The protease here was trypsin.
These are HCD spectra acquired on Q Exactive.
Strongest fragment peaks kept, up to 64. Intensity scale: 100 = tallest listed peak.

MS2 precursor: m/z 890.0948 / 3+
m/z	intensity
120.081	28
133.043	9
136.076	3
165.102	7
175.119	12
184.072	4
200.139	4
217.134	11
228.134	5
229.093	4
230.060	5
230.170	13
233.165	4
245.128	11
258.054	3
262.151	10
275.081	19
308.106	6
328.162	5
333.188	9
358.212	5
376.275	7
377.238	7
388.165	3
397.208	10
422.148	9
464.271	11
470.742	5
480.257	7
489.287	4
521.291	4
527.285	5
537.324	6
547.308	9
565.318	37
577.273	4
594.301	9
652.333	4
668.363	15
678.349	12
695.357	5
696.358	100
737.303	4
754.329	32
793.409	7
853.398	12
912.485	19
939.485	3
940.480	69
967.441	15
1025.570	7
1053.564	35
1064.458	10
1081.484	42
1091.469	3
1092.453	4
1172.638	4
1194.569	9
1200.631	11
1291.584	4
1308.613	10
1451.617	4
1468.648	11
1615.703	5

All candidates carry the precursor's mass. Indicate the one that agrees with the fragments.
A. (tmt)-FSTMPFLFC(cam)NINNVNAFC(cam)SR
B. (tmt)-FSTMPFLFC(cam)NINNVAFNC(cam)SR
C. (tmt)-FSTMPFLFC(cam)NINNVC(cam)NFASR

C, (tmt)-FSTMPFLFC(cam)NINNVC(cam)NFASR. Compare the matched b and y ions: 18 for A, 18 for B and 21 for C.

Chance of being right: 99%
Assignments: 120.081: Imm-F, 133.043: Imm-C(cam), 175.119: y1, 200.139: internal NI-CO, 217.134: internal PF-CO, 228.134: internal NI, 229.093: internal NN, 230.170: tag ion, 245.128: internal PF, 262.151: y2, 275.081: internal C(cam)N, 308.106: internal FC(cam), 328.162: internal NNV, 333.188: y3, 358.212: internal PFL, 377.238: b1, 388.165: internal C(cam)NI, 422.148: internal FC(cam)N, 464.271: b2, 480.257: y4, 537.324: a3, 547.308: b3-H2O, 565.318: b3, 577.273: y5-NH3, 594.301: y5, 668.363: a4, 678.349: b4-H2O, 696.358: b4, 737.303: y6-NH3, 754.329: y6, 793.409: b5, 853.398: y7, 912.485: a6, 940.480: b6, 967.441: y8, 1025.570: a7, 1053.564: b7, 1064.458: y9-NH3, 1081.484: y9, 1172.638: a8, 1194.569: y10, 1200.631: b8, 1291.584: y11-NH3, 1308.613: y11, 1451.617: y12-NH3, 1468.648: y12, 1615.703: y13